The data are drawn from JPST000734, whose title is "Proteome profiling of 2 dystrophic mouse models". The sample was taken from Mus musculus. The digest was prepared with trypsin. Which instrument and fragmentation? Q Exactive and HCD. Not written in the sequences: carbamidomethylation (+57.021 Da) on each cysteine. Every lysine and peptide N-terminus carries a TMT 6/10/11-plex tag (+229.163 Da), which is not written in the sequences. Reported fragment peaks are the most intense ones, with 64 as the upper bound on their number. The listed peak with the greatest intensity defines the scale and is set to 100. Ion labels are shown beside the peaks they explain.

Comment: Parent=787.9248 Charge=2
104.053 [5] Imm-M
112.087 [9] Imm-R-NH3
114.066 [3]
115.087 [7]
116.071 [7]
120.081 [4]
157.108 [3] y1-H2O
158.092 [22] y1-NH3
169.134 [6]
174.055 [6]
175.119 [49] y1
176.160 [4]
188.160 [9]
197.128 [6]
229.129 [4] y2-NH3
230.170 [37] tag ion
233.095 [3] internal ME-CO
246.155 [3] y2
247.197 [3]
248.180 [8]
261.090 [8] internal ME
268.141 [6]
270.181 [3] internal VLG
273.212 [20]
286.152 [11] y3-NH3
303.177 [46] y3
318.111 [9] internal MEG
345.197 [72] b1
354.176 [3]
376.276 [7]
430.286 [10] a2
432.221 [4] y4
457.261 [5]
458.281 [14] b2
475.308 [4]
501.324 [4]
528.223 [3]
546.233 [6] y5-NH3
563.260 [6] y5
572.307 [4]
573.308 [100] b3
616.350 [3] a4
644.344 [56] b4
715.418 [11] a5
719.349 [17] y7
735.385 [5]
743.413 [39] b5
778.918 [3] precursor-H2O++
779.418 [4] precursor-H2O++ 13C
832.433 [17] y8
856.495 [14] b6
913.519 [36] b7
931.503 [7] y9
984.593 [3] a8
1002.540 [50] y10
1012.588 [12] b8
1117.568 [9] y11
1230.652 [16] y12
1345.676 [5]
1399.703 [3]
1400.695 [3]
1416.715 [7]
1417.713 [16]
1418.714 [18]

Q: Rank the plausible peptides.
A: DLDAVLGVMEGAR 0.99

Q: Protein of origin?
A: 5'-3' exonuclease PLD4 (Pld4, Q8BG07), residues 318 to 330.

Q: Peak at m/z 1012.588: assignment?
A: m/z 1012.588 is b8: the first 8 residues (DLDAVLGV), charge 1+.